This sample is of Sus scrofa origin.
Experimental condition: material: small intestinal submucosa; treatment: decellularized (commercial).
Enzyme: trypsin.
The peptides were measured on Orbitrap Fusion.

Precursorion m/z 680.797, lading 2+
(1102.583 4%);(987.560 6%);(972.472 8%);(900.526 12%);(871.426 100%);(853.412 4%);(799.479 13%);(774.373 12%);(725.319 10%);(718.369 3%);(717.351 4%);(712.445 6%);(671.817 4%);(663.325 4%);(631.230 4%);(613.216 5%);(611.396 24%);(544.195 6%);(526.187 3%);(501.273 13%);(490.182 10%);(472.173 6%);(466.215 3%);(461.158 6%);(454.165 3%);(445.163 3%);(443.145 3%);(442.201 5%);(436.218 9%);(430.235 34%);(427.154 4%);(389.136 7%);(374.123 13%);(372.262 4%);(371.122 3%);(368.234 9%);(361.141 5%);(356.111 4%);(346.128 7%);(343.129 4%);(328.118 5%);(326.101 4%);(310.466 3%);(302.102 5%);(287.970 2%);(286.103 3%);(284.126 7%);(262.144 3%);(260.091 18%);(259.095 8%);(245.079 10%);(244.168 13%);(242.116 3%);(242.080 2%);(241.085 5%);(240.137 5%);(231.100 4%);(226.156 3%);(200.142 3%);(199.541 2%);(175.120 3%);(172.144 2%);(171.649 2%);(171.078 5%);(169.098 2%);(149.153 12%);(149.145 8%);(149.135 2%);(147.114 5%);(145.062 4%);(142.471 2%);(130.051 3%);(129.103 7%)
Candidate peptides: {"SGDETPGSEAPADK": "99%"}
PTMs: none
Cleavages seen: 10 of 13
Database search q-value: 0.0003
Neutral mass: 1359.579 Da
Residues the ladder does not order: S1-G2, S8-E9, P11-A12
Ions assigned: 147.114 = y1+; 262.144 = y2+; 430.235 = y4+; 501.273 = y5+; 717.351 = y7+; 774.373 = y8+; 871.426 = y9+; 436.218 = y9++; 972.472 = y10+; 145.062 = b2+; 260.091 = b3+; 389.136 = b4+; 490.182 = b5+; 129.103 = y1-H2O+; 853.412 = y9-H2O+; 242.080 = b3-H2O+; 371.122 = b4-H2O+; 472.173 = b5-H2O+; 361.141 = a4+; 169.098 = AP internal; 231.100 = ET internal; 240.137 = APA internal; 242.116 = PGS internal; 245.079 = DE internal; 284.126 = PAD internal; 302.102 = GDE internal; 328.118 = DET-H2O internal; 346.128 = DET internal; 442.201 = PGSEA internal